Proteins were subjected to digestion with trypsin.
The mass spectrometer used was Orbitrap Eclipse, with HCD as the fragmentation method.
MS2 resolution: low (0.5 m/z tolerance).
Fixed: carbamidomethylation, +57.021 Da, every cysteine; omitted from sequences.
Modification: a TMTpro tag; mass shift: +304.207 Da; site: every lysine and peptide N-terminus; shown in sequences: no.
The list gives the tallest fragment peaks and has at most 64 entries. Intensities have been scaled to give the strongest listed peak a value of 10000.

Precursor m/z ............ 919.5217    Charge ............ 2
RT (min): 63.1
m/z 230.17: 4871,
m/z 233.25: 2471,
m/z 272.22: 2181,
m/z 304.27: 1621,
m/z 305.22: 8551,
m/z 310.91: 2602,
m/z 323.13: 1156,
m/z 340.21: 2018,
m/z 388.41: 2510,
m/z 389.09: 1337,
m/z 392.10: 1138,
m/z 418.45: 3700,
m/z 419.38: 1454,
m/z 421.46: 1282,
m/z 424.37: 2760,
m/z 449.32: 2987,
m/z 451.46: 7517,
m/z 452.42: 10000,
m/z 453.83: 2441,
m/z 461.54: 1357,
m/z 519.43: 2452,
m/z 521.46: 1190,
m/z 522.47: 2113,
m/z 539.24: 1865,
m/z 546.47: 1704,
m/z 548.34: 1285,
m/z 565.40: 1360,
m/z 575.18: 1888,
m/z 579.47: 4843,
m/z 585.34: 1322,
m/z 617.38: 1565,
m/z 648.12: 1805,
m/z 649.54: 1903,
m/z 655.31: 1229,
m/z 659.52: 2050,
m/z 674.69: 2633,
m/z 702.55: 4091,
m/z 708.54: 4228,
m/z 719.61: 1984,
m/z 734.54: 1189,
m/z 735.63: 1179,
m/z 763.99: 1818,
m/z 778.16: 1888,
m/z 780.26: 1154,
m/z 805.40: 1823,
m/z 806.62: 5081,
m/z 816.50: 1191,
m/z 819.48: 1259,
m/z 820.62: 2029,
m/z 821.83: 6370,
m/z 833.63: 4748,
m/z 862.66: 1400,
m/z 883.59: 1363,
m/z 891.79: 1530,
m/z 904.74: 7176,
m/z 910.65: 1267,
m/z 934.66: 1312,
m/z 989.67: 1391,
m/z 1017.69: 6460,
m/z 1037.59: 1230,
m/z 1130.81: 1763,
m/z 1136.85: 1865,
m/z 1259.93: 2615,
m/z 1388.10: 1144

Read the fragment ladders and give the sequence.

The precursor ion at m/z 919.5217 carries charge 2+, so its neutral mass is 1837.029 Da.

y series, read from the C-terminus, starting from water plus a proton (19.018):
y1 451.46: +432.44 = K(+304.21)
y2 522.47: +71.01 = A
y3 579.47: +57.00 = G
y4 708.54: +129.07 = E
y5 821.83: +113.29 = L/I
y6 934.66: +112.83 = L/I
y8 1136.85: +202.19 = a mass that would fit A + M, or D + S, or T + T
MH+ - last y ion: 701.19 = residues left unassigned

Reading the b ions from the N-terminus, with a proton (1.007) as the start:
b1 452.42: +451.41 = F with the terminal +304.21
b3 702.55: +250.13 = a mass that would fit H + L/I, or S + Y
b4 833.63: +131.08 = M
b5 904.74: +71.11 = A
b6 1017.69: +112.95 = L/I
b7 1130.81: +113.12 = L/I
b8 1259.93: +129.12 = E
Remaining mass between the last b ion and MH+ - H2O: 560.10 = a mass that would fit K(+304.21) + Q

From these steps alone: F<gap 250.13>MALLEGAK. L = Leu or Ile.

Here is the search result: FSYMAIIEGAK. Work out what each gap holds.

250.13 = SY (calculated 250.095)
The whole peptide comes to 1837.030 Da, against 1837.029 measured.

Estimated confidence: 99%
Annotated peaks: a1+ (424.37), y1+ (451.46), b1+ (452.42), b2-H2O+ (521.46), y2+ (522.47), y3+ (579.47), b3+ (702.55), y4+ (708.54), y5+ (821.83), b4+ (833.63), b5+ (904.74), p-H2O++ (910.65), y6+ (934.66), a6+ (989.67), b6+ (1017.69), b7+ (1130.81), y8+ (1136.85), b8+ (1259.93)